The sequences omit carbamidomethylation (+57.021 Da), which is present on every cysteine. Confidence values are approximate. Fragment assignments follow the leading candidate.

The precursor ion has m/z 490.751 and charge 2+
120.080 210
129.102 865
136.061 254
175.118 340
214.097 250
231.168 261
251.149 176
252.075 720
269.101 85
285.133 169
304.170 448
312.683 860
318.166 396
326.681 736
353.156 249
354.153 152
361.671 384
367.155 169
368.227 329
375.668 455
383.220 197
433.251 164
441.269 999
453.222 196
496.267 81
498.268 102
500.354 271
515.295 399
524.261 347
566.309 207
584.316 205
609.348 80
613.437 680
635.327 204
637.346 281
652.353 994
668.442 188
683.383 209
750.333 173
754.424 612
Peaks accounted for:
| m/z | ion |
|---|---|
| 120.08 | F immonium |
| 231.17 | y2 |
| 326.68 | b6-H3PO4 2+ |
| 367.16 | b6-NH3 2+ |
| 368.23 | y3 |
| 375.67 | b6 2+ |
| 383.22 | b7-H3PO4 2+ |
| 515.30 | y4 |
| 584.32 | y5-H3PO4 |
| 652.35 | b6-H3PO4 |
| 683.38 | y6-H3PO4 |
| 750.33 | b6 |
| 754.42 | y7-H3PO4 |
Top candidate: KAVS(+79.97)FHLV, probability 0.99
Modified residues: phosphorylation on S4
Chemical formula: C43H70N11O13P
Theoretical neutral mass: 979.4892 Da
Explained intensity: 35%
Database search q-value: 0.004
From protein: Protein LTV1 homolog (LTV1, Q96GA3)
Position in protein: 14-21
Protein's organism: Homo sapiens
Measured neutral mass: 979.487 Da
Residues whose order the peaks leave open: K1-S4, L7-V8

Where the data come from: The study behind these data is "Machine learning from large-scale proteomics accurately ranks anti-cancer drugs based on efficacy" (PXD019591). Source organism: Homo sapiens. Recorded for this sample: material: cancer cell line. enzyme=trypsin. The data come from Q Exactive Plus.